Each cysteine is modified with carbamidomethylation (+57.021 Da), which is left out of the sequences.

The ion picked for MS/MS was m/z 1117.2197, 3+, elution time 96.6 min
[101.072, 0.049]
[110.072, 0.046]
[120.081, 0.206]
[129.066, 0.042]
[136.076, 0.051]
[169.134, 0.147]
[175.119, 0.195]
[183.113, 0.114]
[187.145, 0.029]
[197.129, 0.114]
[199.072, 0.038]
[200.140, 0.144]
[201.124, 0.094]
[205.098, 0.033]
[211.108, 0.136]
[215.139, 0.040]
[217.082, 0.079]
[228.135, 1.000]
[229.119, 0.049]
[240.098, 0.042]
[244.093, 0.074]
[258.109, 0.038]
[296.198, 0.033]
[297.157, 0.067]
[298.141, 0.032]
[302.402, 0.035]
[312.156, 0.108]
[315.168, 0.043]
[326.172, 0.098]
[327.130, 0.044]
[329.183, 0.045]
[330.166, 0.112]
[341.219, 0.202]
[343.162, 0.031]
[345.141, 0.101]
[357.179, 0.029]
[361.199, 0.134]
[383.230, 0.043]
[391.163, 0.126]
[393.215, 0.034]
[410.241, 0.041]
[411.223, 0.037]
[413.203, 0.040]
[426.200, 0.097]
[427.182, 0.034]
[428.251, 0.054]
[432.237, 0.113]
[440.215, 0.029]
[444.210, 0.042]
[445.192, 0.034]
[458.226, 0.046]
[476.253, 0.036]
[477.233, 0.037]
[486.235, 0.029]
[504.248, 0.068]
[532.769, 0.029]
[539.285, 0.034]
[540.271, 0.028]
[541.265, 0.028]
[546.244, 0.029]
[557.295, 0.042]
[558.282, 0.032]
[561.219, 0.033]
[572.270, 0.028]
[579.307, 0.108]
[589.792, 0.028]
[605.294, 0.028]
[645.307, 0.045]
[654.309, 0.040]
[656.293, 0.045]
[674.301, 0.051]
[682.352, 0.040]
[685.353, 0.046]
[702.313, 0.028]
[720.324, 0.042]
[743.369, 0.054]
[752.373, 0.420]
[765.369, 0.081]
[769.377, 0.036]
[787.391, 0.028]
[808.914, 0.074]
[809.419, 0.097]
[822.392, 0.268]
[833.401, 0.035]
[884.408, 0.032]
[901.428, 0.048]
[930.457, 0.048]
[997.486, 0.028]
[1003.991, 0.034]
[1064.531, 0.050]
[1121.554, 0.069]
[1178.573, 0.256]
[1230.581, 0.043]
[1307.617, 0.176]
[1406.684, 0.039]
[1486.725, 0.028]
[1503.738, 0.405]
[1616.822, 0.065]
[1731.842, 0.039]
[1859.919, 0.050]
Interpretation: INLSEQTDITDLFGADLPVEGGK[GG]GGEFAWR (confident, 99%)
Theoretical neutral mass: 3348.6262 Da
Share of listed intensity explained: 87%
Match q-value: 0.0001
Protein: Midasin (MDN1, Q9NU22)
Position in protein: 1777-1806
Measured neutral mass: 3348.637 Da
Order not fixed by the main ion series: I1-N2, T7-D8, I9-D11, G14-A15, G25-E26
Interpreted peaks:
| m/z | ion |
|---|---|
| 228.14 | b2 |
| 752.37 | y13++ |
| 1503.74 | y13 |
| 822.39 | y7 |
| 1178.57 | y10 |
| 120.08 | Imm-F |
| 341.22 | b3 |
| 175.12 | y1 |
| 1307.62 | y11 |
| 169.13 | int(PV-CO) |
| 200.14 | a2 |
| 211.11 | b2-NH3 |
| 361.20 | y2 |
| 391.16 | int(FGAD) |
| 197.13 | int(PV) |
| 183.11 | int(LS-H2O) |
| 432.24 | y3 |
| 330.17 | int(LSE) |
| 312.16 | int(LSE-H2O) |
| 579.31 | y4 |
| 345.14 | int(SEQ) |
| 326.17 | int(DLP) |
| 809.42 | y14++ isotope |
| 201.12 | int(LS) |
| 765.37 | y6 |
| 217.08 | int(SE) |
| 244.09 | int(GAD) |
| 808.91 | y14++ |
| 1121.55 | y9 |
| 297.16 | int(NLS-H2O) |
| 1616.82 | y14 |
| 743.37 | y13-H2O++ |
| 428.25 | b4 |
| 1859.92 | y17 |
| 1064.53 | y8 |
| 101.07 | Imm-Q |
| 229.12 | int(DI) |
| 930.46 | y17++ |
| 901.43 | b8 |
| 458.23 | int(LSEQ) |
| 685.35 | b6 |
| 645.31 | y11-H2O++ |
| 327.13 | int(SEQ-H2O) |
| 315.17 | int(NLS) |
| 1230.58 | b11 |
| 129.07 | int(GA) |
| 444.21 | int(NLSE) |
| 557.30 | b5 |
| 240.10 | int(EQ-H2O) |
| 410.24 | b4-H2O |
| 215.14 | int(IT) |
| 682.35 | int(PVEGGK[GG]) |
| 654.31 | y11++ |
| 1406.68 | y12 |
| 1731.84 | y15 |
| 258.11 | int(EQ) |
| 199.07 | int(SE-H2O) |
| 411.22 | b4-NH3 |
| 477.23 | int(TDLF) |
| 769.38 | b7-NH3 |
| 1003.99 | y18++ |
| 445.19 | int(DITD) |
| 539.29 | b5-H2O |
| 205.10 | int(FG) |
| 884.41 | b8-NH3 |
| 343.16 | int(VEGG) |
| 187.15 | int(IT-CO) |
| 532.77 | y8++ |
| 440.22 | int(PVEGG) |
| 486.24 | int(EGGK[GG]) |
| 357.18 | int(GADL) |
| 997.49 | b9-NH3 |
| 540.27 | b5-NH3 |
| 589.79 | y10++ |

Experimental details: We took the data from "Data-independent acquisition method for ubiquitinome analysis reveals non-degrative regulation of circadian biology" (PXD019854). The specimen is from Homo sapiens. Sample details: strain: U2OS; material: cells; treatment: MG132 (proteasome inhibitor); dose: 10 µM; time: 4 h; medium: DMEM with 10% fetal bovine serum; extract: diGly (K-ε-GG) antibody enrichment; fraction: pool P2. The digest was prepared with trypsin. The spectra come from Q Exactive, and fragmentation was by HCD.